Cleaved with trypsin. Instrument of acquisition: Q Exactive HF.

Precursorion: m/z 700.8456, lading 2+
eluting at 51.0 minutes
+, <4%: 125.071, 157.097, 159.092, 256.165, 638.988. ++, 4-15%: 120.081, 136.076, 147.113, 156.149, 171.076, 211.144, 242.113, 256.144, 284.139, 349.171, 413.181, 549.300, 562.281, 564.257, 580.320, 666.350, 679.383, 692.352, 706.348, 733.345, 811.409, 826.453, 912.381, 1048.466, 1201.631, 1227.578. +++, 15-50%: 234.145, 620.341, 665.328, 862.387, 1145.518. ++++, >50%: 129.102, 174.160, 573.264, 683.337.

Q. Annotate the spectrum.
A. 129.102: a2+; 147.113: y1+; 157.097: b2+; 159.092: imm W; 234.145: y2+; 256.144: int. PW-CO; 256.165: b3+; 284.139: int. PW; 349.171: y3+; 413.181: int. PWE; 562.281: y6+; 564.257: y11-H2O++; 573.264: y11++; 733.345: y8+; 862.387: y9+; 1048.466: y10+; 1145.518: y11+

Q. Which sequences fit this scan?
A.
1. VGVPWEGNAAAN[Deamidated]SK 0.99

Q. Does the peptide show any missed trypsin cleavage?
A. Zero missed sites.